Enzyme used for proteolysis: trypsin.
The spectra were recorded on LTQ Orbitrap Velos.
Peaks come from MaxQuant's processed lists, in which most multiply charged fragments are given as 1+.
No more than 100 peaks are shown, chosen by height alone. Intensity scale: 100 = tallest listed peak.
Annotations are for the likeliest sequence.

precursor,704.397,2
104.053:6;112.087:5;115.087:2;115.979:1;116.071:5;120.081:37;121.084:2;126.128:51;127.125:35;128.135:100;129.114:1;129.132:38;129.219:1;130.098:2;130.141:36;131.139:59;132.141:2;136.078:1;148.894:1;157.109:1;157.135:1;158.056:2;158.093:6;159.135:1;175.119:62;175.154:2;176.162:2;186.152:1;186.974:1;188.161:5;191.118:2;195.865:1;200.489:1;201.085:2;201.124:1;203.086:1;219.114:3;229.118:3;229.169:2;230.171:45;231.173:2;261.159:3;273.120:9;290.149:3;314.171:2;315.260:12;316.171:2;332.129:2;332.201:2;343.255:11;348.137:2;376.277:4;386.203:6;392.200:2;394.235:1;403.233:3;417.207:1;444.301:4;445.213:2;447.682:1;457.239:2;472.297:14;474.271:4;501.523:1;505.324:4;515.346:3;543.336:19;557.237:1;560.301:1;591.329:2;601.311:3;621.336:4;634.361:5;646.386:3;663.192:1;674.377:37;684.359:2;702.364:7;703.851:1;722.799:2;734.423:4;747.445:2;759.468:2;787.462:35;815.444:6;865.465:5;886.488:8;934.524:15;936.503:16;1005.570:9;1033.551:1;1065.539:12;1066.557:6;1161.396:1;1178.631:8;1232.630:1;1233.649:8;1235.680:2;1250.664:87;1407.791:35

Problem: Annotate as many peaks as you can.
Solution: y1 175.12, y2 290.15, y3 403.23, y4 474.27, y5 621.34, y6 734.42, y7 865.47, y8 936.50, y9 1065.54, b1 343.26, b2 472.30, b3 543.34, b4 674.38, b5 787.46, b6 934.52, b7 1005.57, y1-H2O 157.11, y1-NH3 158.09, y2-NH3 273.12, y3-NH3 386.20, y4-NH3 457.24, a1 315.26, a2 444.30, a3 515.35, a4 646.39, a5 759.47, p 1407.79, internal-FA-CO 191.12, internal-LD-CO 201.12, internal-AM 203.09, internal-FA 219.11, internal-LD 229.12, internal-LF 261.16, internal-AML 316.17, internal-EAM 332.13, internal-LFA 332.20, internal-MLF 392.20, internal-EAML 445.21, imm. M 104.05, imm. R-NH3 112.09, imm. F 120.08, imm. R 129.11, cleaved tag 230.17, reporter 126.13, reporter 127.13, reporter 128.14, reporter 129.13, reporter 130.14, reporter 131.14, imm. F isotope 121.08, reporter isotope 132.14, cleaved tag isotope 231.17

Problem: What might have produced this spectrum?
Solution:
1) [TMT6plex]-LEAMLFALDR, near certain, 99%

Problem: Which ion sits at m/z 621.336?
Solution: The peak at m/z 621.336 is assigned to y5, which represents the last 5 residues (FALDR), charge 1+.

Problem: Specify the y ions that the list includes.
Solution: y1, y2, y3, y4, y5, y6, y7, y8 and y9.